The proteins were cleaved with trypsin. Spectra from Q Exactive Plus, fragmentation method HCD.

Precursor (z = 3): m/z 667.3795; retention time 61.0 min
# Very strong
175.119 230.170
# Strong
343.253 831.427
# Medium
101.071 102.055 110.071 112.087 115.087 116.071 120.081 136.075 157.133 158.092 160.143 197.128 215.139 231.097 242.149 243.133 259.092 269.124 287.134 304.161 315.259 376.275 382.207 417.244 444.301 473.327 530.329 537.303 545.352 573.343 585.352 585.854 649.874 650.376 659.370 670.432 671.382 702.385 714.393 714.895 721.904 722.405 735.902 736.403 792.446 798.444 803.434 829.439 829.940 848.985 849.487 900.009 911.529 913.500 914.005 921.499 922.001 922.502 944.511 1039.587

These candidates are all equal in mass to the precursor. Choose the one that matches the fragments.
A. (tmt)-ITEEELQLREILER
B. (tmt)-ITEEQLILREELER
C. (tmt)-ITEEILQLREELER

Selected: A, (tmt)-ITEEELQLREILER.

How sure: 99%
Ion assignments:
175.119  y1+
304.161  y2+
417.244  y3+
530.329  y4+
659.370  y5+
585.352  y9++
649.874  y10++
714.393  y11++
829.439  y13++
343.253  b1+
444.301  b2+
573.343  b3+
702.385  b4+
831.427  b5+
944.511  b6+
671.382  b9++
735.902  b10++
792.446  b11++
848.985  b12++
913.500  b13++
158.092  y1-NH3+
287.134  y2-NH3+
798.444  y6-NH3+
911.529  y7-NH3+
1039.587  y8-NH3+
315.259  a1+
545.352  a3+
803.434  a5+
215.139  internal EL-CO
231.097  internal TE
242.149  internal LQ
243.133  internal EL
259.092  internal EE
101.071  Imm-Q
102.055  Imm-E
112.087  Imm-R-NH3
230.170  intact tag
585.854  y9++ iso1
650.376  y10++ iso1
714.895  y11++ iso1
736.403  b10++ iso1
829.940  y13++ iso1
849.487  b12++ iso1
914.005  b13++ iso1